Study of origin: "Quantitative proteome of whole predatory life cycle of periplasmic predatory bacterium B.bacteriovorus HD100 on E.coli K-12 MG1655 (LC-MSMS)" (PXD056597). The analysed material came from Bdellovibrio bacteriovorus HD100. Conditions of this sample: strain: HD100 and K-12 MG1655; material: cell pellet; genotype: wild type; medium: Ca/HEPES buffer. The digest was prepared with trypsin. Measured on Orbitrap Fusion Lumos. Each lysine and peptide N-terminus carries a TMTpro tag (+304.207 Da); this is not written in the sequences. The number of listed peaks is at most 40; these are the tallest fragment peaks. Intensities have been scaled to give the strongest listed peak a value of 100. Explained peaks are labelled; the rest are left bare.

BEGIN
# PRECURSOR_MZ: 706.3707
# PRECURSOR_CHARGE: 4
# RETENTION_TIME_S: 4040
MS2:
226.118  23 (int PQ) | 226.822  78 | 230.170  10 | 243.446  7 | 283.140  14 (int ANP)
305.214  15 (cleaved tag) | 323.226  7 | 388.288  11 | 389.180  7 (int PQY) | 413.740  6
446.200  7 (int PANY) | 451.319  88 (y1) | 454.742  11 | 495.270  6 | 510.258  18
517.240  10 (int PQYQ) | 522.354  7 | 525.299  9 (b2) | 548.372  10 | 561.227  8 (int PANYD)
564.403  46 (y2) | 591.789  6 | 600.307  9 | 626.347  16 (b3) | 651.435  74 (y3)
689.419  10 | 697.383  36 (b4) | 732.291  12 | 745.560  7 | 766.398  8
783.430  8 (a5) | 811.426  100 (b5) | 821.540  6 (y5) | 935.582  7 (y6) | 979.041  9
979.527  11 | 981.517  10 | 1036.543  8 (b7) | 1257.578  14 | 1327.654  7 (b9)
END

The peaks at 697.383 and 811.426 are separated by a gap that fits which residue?
The gap is 114.043, which matches asparagine (N), residue mass 114.043.

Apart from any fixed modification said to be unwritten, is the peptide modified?
Nope.

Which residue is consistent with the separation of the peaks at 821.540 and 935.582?
The gap is 114.042, which matches asparagine (N), residue mass 114.043.

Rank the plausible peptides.
GYTANPQYQPANYDNGLSLK
Confidence in the match: very high

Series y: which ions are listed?
y1, y2, y3, y5 and y6.

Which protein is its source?
Heat-shock protein HSP33 homologue (Bd1255, Q6MNJ8), residues 89 to 108.

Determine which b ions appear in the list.
b2, b3, b4, b5, b7 and b9.